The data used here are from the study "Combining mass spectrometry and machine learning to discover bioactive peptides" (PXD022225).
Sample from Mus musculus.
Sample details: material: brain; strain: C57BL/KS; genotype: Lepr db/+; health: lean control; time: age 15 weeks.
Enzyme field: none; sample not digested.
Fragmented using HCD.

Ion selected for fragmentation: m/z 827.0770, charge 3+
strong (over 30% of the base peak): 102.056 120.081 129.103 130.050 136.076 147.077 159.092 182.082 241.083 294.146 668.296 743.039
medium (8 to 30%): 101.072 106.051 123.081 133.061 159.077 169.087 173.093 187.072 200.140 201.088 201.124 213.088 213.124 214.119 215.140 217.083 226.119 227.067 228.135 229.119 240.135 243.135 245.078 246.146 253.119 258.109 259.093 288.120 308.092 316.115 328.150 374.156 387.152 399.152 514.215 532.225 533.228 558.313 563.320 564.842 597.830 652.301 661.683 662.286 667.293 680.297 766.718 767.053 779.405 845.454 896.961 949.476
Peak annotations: 182.082 -> y1 +Y | 253.119 -> y2 +A | 130.050 -> b1 +[+42.0106]-S | 245.078 -> b2 +D | 779.405 -> b14 2+ | 949.476 -> b17 2+ +PQD | 227.067 -> b2-H2O | 399.152 -> b4-H2O | 102.056 -> a1 | 217.083 -> a2 | 288.120 -> DTA internal | 101.072 -> immonium Q | 136.076 -> immonium Y
Peptide call: [+42.0106]-SDTAVADTRRLNSKPQDLTDAY (0.90)
PTMs: acetylation on the N-terminus
Matched intensity: 24%
Bonds covered: 6 of 21
Protein: Sorting nexin-12 (Snx12, O70493)
Location: 2-23
Species: Mus musculus
Observed mass: 2478.209 Da
Residues whose order the peaks leave open: T3-K14, P15-D17, L18-D20